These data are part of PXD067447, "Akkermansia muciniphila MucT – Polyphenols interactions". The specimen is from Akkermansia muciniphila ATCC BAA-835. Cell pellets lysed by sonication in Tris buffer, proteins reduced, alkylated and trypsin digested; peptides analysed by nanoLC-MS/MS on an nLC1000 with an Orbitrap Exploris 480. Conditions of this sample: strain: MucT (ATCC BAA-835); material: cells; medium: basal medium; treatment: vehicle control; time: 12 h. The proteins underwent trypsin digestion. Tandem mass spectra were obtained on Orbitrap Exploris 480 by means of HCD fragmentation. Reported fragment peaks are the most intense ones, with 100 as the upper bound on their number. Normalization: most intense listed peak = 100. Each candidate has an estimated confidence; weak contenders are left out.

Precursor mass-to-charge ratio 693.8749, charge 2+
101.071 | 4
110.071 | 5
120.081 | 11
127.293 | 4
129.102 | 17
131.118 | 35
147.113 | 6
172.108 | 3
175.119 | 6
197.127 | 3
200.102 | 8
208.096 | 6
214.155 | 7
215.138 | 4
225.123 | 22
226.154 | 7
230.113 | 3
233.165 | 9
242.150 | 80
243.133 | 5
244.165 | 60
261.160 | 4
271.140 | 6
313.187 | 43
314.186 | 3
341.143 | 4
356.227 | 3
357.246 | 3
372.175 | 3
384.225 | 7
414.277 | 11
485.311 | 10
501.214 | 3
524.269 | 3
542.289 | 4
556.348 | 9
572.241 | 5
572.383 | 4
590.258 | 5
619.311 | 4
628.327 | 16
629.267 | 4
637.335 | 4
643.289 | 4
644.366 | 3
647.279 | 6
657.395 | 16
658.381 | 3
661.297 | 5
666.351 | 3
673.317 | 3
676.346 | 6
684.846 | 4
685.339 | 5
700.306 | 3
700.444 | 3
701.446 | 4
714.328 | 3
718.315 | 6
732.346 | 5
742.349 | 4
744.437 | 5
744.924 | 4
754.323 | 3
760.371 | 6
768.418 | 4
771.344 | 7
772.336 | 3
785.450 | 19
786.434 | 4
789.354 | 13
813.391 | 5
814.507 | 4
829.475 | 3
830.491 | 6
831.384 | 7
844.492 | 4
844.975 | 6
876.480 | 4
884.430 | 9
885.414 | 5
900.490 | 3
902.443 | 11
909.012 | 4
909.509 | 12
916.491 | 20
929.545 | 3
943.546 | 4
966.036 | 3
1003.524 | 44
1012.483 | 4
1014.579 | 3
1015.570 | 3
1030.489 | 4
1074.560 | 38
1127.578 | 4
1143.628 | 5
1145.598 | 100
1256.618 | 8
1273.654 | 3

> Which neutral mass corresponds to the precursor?
Neutral mass = 2 × (m/z − 1.00728) = 1385.735 Da.

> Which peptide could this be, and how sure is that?
IQAASMQTAAGIPK [0.99]

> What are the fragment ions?
| m/z | ion |
|---|---|
| 101.07 | imm. Q |
| 129.10 | y1-H2O |
| 147.11 | y1 |
| 172.11 | internal QA-CO |
| 200.10 | internal QA |
| 214.16 | a2 |
| 225.12 | b2-NH3 |
| 226.15 | y2-H2O |
| 230.11 | internal QT |
| 242.15 | b2 |
| 244.17 | y2 |
| 271.14 | internal QAA |
| 313.19 | b3 |
| 356.23 | a4 |
| 357.25 | y3 |
| 384.23 | b4 |
| 414.28 | y4 |
| 485.31 | y5 |
| 556.35 | y6 |
| 628.33 | y13-H2O++ |
| 637.34 | y13++ |
| 657.40 | y7 |
| 768.42 | y8-NH3 |
| 785.45 | y8 |
| 813.39 | b8-H2O |
| 884.43 | b9-H2O |
| 885.41 | b9-NH3 |
| 902.44 | b9 |
| 916.49 | y9 |
| 1003.52 | y10 |
| 1012.48 | b11-H2O |
| 1030.49 | b11 |
| 1074.56 | y11 |
| 1127.58 | y12-H2O |
| 1145.60 | y12 |
| 1256.62 | y13-NH3 |
| 1273.65 | y13 |

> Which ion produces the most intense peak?
mz=1145.598; ion=y12; description=the last 12 residues (AASMQTAAGIPK), charge 1+

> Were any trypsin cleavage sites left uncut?
Missed sites: 0.